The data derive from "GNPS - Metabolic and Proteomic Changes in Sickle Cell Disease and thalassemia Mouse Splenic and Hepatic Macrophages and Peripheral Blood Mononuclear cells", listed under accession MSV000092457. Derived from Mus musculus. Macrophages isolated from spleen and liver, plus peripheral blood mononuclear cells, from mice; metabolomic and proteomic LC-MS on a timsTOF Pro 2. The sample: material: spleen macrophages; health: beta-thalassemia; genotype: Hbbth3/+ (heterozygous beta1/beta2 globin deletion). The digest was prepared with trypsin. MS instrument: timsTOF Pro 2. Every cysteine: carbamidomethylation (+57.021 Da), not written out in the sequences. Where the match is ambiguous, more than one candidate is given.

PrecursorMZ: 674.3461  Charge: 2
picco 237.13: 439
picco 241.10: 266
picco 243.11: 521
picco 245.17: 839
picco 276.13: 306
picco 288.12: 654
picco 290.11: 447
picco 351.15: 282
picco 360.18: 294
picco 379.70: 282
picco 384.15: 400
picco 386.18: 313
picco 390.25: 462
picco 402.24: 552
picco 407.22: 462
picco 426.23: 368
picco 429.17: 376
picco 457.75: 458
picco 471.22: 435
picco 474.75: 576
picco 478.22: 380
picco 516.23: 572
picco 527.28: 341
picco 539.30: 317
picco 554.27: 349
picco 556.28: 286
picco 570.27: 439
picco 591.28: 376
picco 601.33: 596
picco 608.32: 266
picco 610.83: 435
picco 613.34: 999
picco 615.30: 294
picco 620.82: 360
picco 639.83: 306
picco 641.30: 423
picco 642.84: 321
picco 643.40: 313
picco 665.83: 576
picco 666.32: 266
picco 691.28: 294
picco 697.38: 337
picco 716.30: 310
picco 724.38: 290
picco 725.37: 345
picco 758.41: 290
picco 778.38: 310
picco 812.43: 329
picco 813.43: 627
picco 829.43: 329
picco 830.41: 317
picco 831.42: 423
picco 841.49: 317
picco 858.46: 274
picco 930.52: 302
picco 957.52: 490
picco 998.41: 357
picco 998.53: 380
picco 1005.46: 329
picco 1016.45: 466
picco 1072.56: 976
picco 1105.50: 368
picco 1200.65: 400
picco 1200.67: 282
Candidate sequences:
1) M[+15.9949]KDVTEGIDVPK, 0.90
Elemental formula: C57H98N14O21S
Theoretical neutral mass: 1346.6752 Da
Precursor error: +1.8 ppm
Bond coverage: 6 of 11
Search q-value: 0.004
Protein match: Integrator complex subunit 12 (Ints12, Q9D168)
Residues: 104-115
Taxon: Mus musculus
Neutral mass: 1346.678 Da
Order not fixed by the main ion series: E6-D9, V10-K12
Fragment annotation: b5-CH4SO (527.28), b5 (591.28), parent-NH3^2 (665.83), y8 (858.46), y9 (957.52), b9 (1005.46), y10 (1072.56), y11 (1200.65)